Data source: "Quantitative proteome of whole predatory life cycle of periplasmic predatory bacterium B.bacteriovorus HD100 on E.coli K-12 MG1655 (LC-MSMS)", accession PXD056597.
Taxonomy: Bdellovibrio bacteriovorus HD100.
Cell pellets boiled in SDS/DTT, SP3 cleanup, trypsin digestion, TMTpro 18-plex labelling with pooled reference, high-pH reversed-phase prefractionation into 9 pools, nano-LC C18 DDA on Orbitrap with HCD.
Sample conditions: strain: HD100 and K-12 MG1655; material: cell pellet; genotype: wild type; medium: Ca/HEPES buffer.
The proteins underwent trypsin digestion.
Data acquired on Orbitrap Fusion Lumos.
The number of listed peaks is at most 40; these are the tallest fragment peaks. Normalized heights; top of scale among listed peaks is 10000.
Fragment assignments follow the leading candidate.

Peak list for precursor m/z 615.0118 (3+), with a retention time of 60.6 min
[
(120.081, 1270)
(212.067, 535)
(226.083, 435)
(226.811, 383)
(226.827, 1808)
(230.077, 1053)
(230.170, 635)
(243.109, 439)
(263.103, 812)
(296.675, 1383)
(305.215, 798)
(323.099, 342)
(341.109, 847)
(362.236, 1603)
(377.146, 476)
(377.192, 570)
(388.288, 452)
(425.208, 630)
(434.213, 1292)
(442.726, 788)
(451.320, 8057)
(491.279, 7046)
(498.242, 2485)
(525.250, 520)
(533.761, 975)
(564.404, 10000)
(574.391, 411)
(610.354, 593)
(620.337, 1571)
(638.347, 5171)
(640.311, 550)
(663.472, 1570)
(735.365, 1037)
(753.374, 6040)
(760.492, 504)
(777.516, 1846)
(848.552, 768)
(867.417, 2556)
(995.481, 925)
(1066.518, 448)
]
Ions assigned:
451.320: y1
564.404: y2
663.472: y3
777.516: y4
848.552: y5
362.236: b1
491.279: b2
638.347: b3
753.374: b4
867.417: b5
995.481: b6
1066.518: b7
760.492: y4-17
620.337: b3-18
735.365: b4-18
610.354: a3
230.077: internal DN
243.109: internal NQ
263.103: internal FD
377.146: internal FDN
120.081: imm(F)
305.215: intact tag
First choice: (tmtpro)-GEFDNQANVLK(tmtpro), probability 99%
Modifications: a TMTpro tag on the N-terminus and a TMTpro tag on K11
Elemental formula: C69[13C]14H133N17[15N]4O25
Precursor error: +0.2 ppm
Bonds covered: 10 of 10
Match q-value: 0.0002